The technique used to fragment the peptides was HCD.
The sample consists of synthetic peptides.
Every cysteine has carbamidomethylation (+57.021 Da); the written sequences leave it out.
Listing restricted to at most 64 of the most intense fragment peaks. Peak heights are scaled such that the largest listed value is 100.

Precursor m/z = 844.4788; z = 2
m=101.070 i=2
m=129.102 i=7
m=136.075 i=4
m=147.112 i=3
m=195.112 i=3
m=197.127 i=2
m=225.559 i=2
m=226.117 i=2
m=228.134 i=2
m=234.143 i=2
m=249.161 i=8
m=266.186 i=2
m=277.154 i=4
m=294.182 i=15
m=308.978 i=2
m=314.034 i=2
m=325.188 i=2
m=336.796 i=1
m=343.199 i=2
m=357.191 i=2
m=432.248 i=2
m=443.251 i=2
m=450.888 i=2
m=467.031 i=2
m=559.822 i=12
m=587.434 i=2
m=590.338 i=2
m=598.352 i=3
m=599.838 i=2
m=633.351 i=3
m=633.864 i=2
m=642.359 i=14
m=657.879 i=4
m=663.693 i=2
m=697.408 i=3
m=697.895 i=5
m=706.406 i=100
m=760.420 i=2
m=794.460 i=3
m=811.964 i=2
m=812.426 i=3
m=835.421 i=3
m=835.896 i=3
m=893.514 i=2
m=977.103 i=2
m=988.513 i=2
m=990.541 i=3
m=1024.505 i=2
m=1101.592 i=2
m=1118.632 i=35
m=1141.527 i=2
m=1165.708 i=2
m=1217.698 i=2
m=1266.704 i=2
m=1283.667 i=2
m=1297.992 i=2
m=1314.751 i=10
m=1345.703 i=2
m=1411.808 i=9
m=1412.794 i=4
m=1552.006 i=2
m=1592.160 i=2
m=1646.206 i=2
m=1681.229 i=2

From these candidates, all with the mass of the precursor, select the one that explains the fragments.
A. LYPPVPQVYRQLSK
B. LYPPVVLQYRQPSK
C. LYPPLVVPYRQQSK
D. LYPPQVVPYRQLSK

A, LYPPVPQVYRQLSK. b and y ions matched to peaks: 12 for A, 10 for B, 8 for C and 9 for D.

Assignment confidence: very strong
What each peak is:
immonium Q	101.07
y1-H2O	129.10
immonium Y	136.08
y1	147.11
int(PP)	195.11
int(PV)	197.13
int(PQ)	226.12
int(QV)	228.13
y2	234.14
a2	249.16
b2	277.15
int(PPV)	294.18
int(VPQ)	325.19
y9++	559.82
y11++	657.88
y12-H2O++	697.41
y12-NH3++	697.90
y12++	706.41
y6	794.46
y7	893.51
y9-NH3	1101.59
y9	1118.63
y10	1217.70
y11	1314.75
y12	1411.81